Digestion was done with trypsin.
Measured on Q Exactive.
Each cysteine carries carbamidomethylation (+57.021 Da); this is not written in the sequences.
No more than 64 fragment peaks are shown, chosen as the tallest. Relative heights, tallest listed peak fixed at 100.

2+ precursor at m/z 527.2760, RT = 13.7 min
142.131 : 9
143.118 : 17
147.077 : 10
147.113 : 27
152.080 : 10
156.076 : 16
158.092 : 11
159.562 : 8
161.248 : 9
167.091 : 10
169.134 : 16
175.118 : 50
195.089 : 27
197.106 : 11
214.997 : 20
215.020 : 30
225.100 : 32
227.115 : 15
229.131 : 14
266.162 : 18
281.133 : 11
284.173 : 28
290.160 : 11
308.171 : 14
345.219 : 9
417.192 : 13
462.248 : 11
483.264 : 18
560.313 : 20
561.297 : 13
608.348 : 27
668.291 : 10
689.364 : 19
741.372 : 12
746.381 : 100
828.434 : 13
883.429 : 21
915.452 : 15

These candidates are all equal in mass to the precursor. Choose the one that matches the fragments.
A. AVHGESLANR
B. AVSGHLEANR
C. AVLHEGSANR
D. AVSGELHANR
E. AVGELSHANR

Answer: A
Matching the b and y ions to the spectrum gives 6 for A, 2 for B, 2 for C, 2 for D and 2 for E.

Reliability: 99%
Labelled peaks: 175.118 [y1] | 560.313 [y5] | 689.364 [y6] | 746.381 [y7] | 883.429 [y8] | 308.171 [b3] | 158.092 [y1-NH3] | 290.160 [b3-H2O] | 143.118 [a2]